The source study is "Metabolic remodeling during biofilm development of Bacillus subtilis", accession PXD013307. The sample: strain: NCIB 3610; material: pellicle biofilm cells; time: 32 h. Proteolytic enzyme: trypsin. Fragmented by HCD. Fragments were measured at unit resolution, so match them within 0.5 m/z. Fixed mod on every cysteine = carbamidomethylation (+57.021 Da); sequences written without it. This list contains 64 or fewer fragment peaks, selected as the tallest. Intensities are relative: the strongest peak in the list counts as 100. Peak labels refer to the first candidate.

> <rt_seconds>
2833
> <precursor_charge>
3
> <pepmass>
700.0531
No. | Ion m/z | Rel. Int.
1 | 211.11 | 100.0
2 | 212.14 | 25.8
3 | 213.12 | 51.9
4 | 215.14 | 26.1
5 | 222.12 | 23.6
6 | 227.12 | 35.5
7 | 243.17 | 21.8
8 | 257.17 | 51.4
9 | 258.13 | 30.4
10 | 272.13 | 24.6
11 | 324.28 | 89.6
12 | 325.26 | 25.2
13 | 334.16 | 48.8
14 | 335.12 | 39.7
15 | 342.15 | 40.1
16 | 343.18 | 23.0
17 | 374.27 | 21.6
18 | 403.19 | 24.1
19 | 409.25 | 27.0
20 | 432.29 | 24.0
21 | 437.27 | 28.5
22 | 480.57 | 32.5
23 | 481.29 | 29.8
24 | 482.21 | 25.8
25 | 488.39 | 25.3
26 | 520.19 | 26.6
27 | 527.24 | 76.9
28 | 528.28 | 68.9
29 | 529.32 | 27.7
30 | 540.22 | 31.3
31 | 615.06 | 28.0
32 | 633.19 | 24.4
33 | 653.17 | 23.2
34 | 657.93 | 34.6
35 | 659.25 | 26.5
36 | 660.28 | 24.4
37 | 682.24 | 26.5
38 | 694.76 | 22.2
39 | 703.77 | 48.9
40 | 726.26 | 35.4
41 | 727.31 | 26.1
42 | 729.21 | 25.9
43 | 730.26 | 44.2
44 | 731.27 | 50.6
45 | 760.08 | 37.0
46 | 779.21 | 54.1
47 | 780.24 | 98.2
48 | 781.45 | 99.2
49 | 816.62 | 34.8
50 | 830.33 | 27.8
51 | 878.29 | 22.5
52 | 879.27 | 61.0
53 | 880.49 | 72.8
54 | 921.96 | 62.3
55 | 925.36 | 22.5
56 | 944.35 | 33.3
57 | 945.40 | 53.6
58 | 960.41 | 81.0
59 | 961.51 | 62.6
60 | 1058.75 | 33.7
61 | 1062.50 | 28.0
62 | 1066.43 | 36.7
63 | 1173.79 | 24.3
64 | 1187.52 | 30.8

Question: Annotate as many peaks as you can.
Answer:
| m/z | ion |
|---|---|
| 409.25 | y3 |
| 540.22 | y4 |
| 726.26 | y5 |
| 432.29 | y6 2+ |
| 960.41 | y7 |
| 653.17 | y10 2+ |
| 703.77 | y11 2+ |
| 760.08 | y12 2+ |
| 816.62 | y13 2+ |
| 921.96 | y15 2+ |
| 257.17 | b2 |
| 780.24 | b13 2+ |
| 961.51 | y7 iso1 |

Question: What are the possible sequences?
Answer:
1) KKPIIITGWTPHWMFSR [99%]

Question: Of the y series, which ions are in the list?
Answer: y3, y4, y5, y6, y7, y10, y11, y12, y13 and y15.

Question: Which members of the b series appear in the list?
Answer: b2 and b13.

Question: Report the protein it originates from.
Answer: Glycine betaine-binding protein OpuAC (opuAC, P46922), residues 85 to 101.